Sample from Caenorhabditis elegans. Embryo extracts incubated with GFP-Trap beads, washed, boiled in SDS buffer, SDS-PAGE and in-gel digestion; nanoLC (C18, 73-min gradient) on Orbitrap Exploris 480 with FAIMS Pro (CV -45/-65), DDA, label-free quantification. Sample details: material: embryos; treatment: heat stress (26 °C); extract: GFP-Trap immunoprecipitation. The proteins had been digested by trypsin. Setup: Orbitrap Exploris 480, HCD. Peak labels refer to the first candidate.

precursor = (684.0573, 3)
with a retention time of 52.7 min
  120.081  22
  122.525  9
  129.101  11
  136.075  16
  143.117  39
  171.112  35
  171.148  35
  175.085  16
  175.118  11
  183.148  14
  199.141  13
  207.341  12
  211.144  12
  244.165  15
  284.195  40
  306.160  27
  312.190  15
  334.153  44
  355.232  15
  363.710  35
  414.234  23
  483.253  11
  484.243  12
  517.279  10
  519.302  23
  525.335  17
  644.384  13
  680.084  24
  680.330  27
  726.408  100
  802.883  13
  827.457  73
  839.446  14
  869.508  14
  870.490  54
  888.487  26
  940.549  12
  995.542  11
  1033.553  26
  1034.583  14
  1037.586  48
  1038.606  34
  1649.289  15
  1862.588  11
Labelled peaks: y1-H2O at 129.101; a2 at 143.117; b2 at 171.112; int PI-CO at 183.148; int PI at 211.144; y2 at 244.165; b3 at 284.195; int PIT at 312.190; int LLAG at 355.232; y7++ at 363.710; y8++ at 414.234; int PSANL at 483.253; y10++ at 519.302; b6 at 525.335; y7 at 726.408; y8 at 827.457; b10 at 869.508; y9 at 940.549; b12-H2O at 995.542; y10 at 1037.586
Top hit: AVLLAGLGSSGSPITPSANLPK (prob. 90%)
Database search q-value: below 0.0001
Protein: Transcription-associated protein 1 (trr-1, G5EEV2)
Organism: Caenorhabditis elegans